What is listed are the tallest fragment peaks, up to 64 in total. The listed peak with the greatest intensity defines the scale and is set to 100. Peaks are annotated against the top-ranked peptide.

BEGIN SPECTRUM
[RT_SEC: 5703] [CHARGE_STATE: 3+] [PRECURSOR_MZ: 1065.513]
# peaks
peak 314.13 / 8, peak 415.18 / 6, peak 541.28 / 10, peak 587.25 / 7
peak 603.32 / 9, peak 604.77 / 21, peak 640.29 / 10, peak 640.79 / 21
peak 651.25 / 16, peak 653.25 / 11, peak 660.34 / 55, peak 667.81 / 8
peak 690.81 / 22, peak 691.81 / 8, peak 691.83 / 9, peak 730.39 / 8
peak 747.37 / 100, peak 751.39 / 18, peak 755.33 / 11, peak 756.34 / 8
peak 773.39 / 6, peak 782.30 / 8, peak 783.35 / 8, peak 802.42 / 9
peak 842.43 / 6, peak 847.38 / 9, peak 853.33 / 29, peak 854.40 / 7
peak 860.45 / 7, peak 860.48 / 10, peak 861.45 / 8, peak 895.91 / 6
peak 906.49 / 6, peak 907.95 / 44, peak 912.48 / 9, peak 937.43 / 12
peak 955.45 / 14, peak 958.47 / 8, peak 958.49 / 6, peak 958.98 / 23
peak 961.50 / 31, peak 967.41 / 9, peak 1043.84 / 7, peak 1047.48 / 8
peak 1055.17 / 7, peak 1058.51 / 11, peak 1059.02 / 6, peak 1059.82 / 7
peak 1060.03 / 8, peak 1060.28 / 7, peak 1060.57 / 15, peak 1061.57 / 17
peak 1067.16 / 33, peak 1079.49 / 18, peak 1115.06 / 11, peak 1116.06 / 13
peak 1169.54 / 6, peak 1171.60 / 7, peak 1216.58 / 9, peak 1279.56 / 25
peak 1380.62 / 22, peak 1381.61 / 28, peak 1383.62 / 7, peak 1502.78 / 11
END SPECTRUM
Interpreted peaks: int(PAC(+71.04)VV) at 541.28 | b6-CH4SO at 587.25 | y5 at 603.32 | b6 at 651.25 | y6 at 660.34 | y7 at 747.37 | y14^2 at 751.39 | b7 at 782.30 | b8 at 853.33 | y8 at 860.45 | y17^2 at 907.95 | y18^2 at 958.49 | y9 at 961.50 | y20^2 at 1058.51 | parent-NH3^3 at 1059.82 | y10 at 1060.57 | y10 isotope at 1061.57 | b10 at 1079.49 | y21^2 at 1115.06 | y22^2 at 1171.60 | b12 at 1279.56 | b13 at 1380.62 | b13 isotope at 1381.61
Candidate: M(+15.99)GM(+15.99)EAVMALLEATPDTPAC(+71.04)VVTLSGNQSVR - favoured; alternatively MGM(+15.99)EAVM(+15.99)ALLEATPDTPAC(+71.04)VVTLSGNQSVR - outside chance; alternatively M(+15.99)GMEAVM(+15.99)ALLEATPDTPAC(+71.04)VVTLSGNQSVR - outside chance
Same sequence; the site is what is uncertain.
Source protein: ATP-dependent 6-phosphofructokinase, liver type (PFKL, P17858)
Protein positions: 316-345
Organism: Homo sapiens
Precursor neutral mass: 3193.517 Da

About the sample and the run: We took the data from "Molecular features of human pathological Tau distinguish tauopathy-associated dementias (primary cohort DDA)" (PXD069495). The biological source of the sample is Homo sapiens. Sample conditions: material: cerebral cortex; clinical group: chronic traumatic encephalopathy; extract: sarkosyl-insoluble fraction. The peptides result from digestion with trypsin. The measurements were made on timsTOF Pro.